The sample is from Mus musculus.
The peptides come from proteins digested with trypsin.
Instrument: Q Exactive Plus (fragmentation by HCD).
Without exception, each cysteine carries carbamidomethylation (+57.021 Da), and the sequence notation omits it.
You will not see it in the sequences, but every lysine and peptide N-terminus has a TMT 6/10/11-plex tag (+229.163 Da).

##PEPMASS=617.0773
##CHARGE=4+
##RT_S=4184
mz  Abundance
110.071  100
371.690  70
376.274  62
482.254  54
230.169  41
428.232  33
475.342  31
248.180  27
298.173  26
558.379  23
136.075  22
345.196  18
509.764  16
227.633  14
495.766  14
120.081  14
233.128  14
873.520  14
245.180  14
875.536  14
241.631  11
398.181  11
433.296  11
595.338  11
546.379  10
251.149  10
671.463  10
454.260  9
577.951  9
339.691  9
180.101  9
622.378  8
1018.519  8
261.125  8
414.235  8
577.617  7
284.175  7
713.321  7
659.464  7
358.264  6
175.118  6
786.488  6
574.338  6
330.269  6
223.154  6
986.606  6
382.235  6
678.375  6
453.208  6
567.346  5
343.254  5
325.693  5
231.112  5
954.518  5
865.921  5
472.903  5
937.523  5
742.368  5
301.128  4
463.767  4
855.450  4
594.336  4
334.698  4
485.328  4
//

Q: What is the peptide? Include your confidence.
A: DHLM(ox)LYPYHLSDIM(ox)VK
Chance of being right: 99%

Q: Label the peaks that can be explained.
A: immonium H 110.071, immonium Y 136.075, int. HL-CO 223.154, cleaved tag 230.169, b(2)++ 241.631, int. HL 251.149, int. LM(ox) 261.125, b(3)++ 298.173, int. YH 301.128, b(1) 345.196, y(1)-H2O 358.264, b(4)++ 371.690, y(1) 376.274, int. HLM(ox) 398.181, b(5)++ 428.232, int. HLSD 453.208, a(2) 454.260, y(2) 475.342, b(2) 482.254, b(6)++ 509.764, y(3)-CH4SO 558.379, a(3) 567.346, b(12)+++ 577.617, b(12)+++ M+1 577.951, y(8)++ 594.336, b(3) 595.338, y(3) 622.378, y(4)-CH4SO 671.463, b(4)-CH4SO 678.375, int. PYHLSD 713.321, b(4) 742.368, y(5)-CH4SO 786.488, b(5) 855.450, b(12)++ 865.921, y(6)-CH4SO 873.520, y(6) 937.523, b(6)-CH4SO 954.518, y(7)-CH4SO 986.606, b(6) 1018.519

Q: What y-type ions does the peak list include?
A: y1, y2, y3, y6 and y8.